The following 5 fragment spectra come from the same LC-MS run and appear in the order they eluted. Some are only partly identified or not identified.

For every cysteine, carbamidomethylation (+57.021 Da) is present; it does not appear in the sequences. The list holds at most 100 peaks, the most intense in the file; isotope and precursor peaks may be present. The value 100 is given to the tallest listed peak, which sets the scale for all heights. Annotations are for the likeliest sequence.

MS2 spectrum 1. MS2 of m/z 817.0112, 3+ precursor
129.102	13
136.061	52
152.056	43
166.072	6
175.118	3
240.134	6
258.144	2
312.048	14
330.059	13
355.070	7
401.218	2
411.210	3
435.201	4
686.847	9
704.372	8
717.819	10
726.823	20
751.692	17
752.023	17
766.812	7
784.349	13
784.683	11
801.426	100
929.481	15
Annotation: 175.118 -> y1 | 240.134 -> int EK-H2O | 258.144 -> int EK | 401.218 -> y7²⁺ | 411.210 -> b4-H3PO4 | 435.201 -> y3 | 686.847 -> y12²⁺ | 704.372 -> y6 | 784.349 -> precursor-H3PO4³⁺ | 784.683 -> precursor-H3PO4³⁺ 13C | 801.426 -> y7 | 929.481 -> y8
Putative peptide: ARNS[Phospho]GTQS[Phospho]DGEEKQPGLVMER
Est. probability: 40%
Competing matches: ARNS[Phospho]GT[Phospho]QSDGEEKQPGLVMER - 30%; ARNSGT[Phospho]QS[Phospho]DGEEKQPGLVMER - 20%
Species: Homo sapiens

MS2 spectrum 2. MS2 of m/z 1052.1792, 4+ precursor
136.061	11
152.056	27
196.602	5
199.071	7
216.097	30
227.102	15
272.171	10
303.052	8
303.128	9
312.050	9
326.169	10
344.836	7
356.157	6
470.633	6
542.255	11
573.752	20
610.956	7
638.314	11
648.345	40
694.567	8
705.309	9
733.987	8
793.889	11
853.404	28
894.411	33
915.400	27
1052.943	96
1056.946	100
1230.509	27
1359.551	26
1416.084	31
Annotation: 199.071 -> b2-NH3 | 216.097 -> b2 | 227.102 -> int PE | 272.171 -> y2 | 303.128 -> b3 | 326.169 -> int PEV | 356.157 -> b4-H2O | 542.255 -> b6-H2O | 573.752 -> y9²⁺ | 648.345 -> y5 | 894.411 -> y7 | 915.400 -> y16²⁺ | 1056.946 -> y19²⁺
Putative peptide: SQSASVES[Phospho]IPEVLEECTS[Phospho]PADHSDSASVHDMDYVNPR
Est. probability: 20%
Competing matches: SQSAS[Phospho]VESIPEVLEECTS[Phospho]PADHSDSASVHDMDYVNPR - 15%; SQSAS[Phospho]VES[Phospho]IPEVLEECTSPADHSDSASVHDMDYVNPR - 5%; none of these - 60%

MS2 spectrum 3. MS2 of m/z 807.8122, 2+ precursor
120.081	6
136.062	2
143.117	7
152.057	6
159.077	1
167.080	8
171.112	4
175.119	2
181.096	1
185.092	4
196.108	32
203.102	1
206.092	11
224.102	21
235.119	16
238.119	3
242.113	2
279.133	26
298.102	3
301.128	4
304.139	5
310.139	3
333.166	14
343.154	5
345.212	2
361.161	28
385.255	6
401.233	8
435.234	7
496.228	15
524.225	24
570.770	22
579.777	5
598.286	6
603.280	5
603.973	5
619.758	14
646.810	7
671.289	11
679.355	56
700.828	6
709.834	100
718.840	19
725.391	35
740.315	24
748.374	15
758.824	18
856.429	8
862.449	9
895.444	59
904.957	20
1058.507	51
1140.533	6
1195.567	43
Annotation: 120.081 -> immonium F | 224.102 -> b3-H3PO4 | 235.119 -> int PH | 279.133 -> y2 | 301.128 -> int HY | 361.161 -> b4-H3PO4 | 401.233 -> int PFR | 435.234 -> y3 | 524.225 -> b5-H3PO4 | 598.286 -> y9-H3PO4²⁺ | 619.758 -> b10-H3PO4²⁺ | 646.810 -> y10-H3PO4²⁺ | 671.289 -> b6-H3PO4 | 679.355 -> y5 | 748.374 -> y6-H3PO4 | 758.824 -> precursor-H3PO4²⁺ | 895.444 -> y7-H3PO4 | 1058.507 -> y8-H3PO4 | 1195.567 -> y9-H3PO4
Putative peptide: GS[Phospho]PHYFS[Phospho]PFRPY
Est. probability: 99%
Mods: phosphorylation on S2 and phosphorylation on S7 | Formula: C71H93N17O23P2 | Precursor error: -0.4 ppm | Share of listed intensity explained: 51% | Bond coverage: 3 of 11 | Species: Homo sapiens

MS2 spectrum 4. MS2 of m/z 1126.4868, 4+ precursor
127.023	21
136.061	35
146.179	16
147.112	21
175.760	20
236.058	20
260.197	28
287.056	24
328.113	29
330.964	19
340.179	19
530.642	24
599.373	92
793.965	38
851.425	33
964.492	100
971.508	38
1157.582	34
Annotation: 147.112 -> y1 | 260.197 -> y2 | 328.113 -> int PDD | 599.373 -> y5 | 851.425 -> b8 | 964.492 -> b9 | 971.508 -> y8 | 1157.582 -> y10
Putative peptide: VPEPEALDLPDDLNLDS[Phospho]EDKNGGEDTDNEEGEEENPLEIK
Est. probability: 40%
Competing matches: VPEPEALDLPDDLNLDSEDKNGGEDT[Phospho]DNEEGEEENPLEIK - 20%; none of these - 40%

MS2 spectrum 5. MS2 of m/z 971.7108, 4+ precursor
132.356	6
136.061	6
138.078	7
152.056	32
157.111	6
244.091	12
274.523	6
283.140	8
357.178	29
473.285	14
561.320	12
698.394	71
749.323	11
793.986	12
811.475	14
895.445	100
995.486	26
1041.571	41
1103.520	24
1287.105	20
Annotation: 244.091 -> int QD | 357.178 -> b3 | 473.285 -> y5 | 698.394 -> y7 | 811.475 -> y8 | 895.445 -> y17²⁺ | 995.486 -> y19²⁺ | 1041.571 -> y10 | 1103.520 -> y21²⁺
Putative peptide: LQDIS[Phospho]ELLATGAGLSESEAEPDGDHNITELPQAVAGR
Est. probability: 25%
Competing matches: LQDISELLATGAGLS[Phospho]ESEAEPDGDHNITELPQAVAGR - 15%; LQDISELLAT[Phospho]GAGLSESEAEPDGDHNITELPQAVAGR - 15%; none of these - 45%

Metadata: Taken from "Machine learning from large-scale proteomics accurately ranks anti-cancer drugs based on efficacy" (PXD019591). Species of origin: Homo sapiens. Proteomic and phosphoproteomic profiling of a panel of AML, esophageal and hepatocellular carcinoma cell lines, each grown in three independent cultures, to train a machine learning model that ranks anti-cancer drugs by efficacy. Runs are basal profiles without drug treatment. Experimental condition: material: cancer cell line. Protein cleavage by trypsin. Measurements were performed with Q Exactive Plus as the instrument.